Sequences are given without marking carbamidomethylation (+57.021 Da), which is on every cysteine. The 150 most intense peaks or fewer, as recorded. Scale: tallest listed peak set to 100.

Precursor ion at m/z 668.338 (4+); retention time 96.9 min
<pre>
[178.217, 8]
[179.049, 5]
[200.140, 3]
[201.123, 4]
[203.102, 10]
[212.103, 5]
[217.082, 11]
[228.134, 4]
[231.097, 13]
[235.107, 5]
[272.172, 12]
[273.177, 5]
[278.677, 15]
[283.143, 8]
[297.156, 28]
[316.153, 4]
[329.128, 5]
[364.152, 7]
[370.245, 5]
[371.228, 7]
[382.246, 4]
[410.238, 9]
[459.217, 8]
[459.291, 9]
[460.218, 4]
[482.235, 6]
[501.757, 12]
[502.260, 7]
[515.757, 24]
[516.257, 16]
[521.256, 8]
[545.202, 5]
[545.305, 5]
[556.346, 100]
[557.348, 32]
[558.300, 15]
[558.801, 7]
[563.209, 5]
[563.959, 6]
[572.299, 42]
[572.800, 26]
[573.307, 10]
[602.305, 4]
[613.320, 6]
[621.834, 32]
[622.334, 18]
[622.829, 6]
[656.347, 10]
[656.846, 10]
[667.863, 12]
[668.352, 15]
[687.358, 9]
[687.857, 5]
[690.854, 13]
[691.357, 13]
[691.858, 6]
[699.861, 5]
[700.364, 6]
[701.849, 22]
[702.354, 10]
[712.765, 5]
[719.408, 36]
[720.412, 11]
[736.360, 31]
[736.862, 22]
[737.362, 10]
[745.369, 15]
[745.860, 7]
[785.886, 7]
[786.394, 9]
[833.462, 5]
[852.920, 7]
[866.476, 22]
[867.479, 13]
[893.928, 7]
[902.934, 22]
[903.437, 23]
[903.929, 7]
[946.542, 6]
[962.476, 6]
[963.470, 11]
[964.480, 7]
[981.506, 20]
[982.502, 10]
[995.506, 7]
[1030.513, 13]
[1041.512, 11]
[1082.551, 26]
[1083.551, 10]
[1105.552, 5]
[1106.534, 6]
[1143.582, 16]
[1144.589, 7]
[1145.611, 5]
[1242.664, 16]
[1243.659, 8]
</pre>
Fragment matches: 200.140 int LN-CO, 201.123 int VT, 203.102 a2, 217.082 int TD, 228.134 int LN, 231.097 b2, 278.677 y5(2+), 297.156 int PAQ, 316.153 int VTD, 364.152 int TDF, 370.245 y3-H2O, 371.228 y3-NH3, 410.238 int PAQI, 459.217 b8(2+), 459.291 y4, 460.218 int YPAQ, 515.757 b9(2+), 516.257 b9(2+) isotope, 556.346 y5, 557.348 y5 isotope, 563.959 b15(3+), 572.299 b10(2+), 572.800 b10(2+) isotope, 602.305 b16(3+), 613.320 b11-NH3(2+), 621.834 b11(2+), 622.334 b11(2+) isotope, 701.849 b12(2+), 702.354 b12(2+) isotope, 719.408 y6, 720.412 y6 isotope, 736.360 b13-H2O(2+), 736.862 b13-H2O(2+) isotope, 737.362 b13-H2O(2+) 2nd isotope, 745.369 b13(2+), 785.886 b14-H2O(2+), 786.394 b14-NH3(2+), 866.476 y7, 867.479 y7 isotope, 893.928 b16-H2O(2+), 902.934 b16(2+), 903.437 b16(2+) isotope, 981.506 y8, 982.502 y8 isotope, 1030.513 b9, 1082.551 y9, 1083.551 y9 isotope, 1106.534 b19(2+), 1143.582 b10, 1144.589 b10 isotope, 1242.664 b11, 1243.659 b11 isotope
ID: TEALNHHNLLVCSVTDFYPAQIK
How sure: 99%
Close rivals: nothing close
PTMs: only the fixed ones
Chemical formula: C119H184N32O36S
Calculated monoisotopic mass: 2669.3272 Da
Share of listed intensity explained: 71%
Stretches of unproven order: T1-E2, A3-N8, A20-K23

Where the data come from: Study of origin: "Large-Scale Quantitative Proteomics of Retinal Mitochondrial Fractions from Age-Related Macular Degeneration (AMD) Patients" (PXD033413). Organism(s): Homo sapiens. Sample conditions: material: retinal pigment epithelium, organelle-enriched fraction; clinical group: early AMD (Minnesota Grading System stage 2). The digesting enzyme was trypsin. Spectra were acquired on Orbitrap Fusion Lumos.